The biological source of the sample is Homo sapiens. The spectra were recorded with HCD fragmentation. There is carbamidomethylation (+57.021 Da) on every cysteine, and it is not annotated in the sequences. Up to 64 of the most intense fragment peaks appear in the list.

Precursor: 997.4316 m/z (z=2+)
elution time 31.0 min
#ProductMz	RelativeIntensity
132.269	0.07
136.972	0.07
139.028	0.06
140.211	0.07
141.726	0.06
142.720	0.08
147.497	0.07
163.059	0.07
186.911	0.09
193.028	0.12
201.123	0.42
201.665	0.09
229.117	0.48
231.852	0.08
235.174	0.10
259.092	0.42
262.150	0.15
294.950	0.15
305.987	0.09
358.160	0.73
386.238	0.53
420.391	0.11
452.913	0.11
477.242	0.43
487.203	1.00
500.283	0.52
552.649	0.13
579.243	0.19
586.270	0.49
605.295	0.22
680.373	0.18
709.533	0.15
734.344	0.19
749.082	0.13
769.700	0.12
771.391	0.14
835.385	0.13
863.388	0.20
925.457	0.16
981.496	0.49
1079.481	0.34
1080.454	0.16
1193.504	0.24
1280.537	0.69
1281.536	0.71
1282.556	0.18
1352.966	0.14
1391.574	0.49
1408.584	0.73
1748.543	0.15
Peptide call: DLEEVQSNSEEEQSQSR (confidence 0.99)
Formula: C77H124N24O38 | Calculated mass: 1992.8508 Da | Intensity explained: 59% | Bond coverage: 11 of 16 | Protein: Protein TESPA1 (TESPA1, A2RU30) | Organism: Homo sapiens | Observed mass: 1992.849 Da
Marked peaks:
201.123	a2
229.117	b2
259.092	internal-EE
262.150	y2
358.160	b3
477.242	y4
487.203	b4
586.270	b5
605.295	y5
734.344	y6
863.388	y7
1193.504	y10
1280.537	y11
1281.536	y11 isotope
1391.574	y12-17
1408.584	y12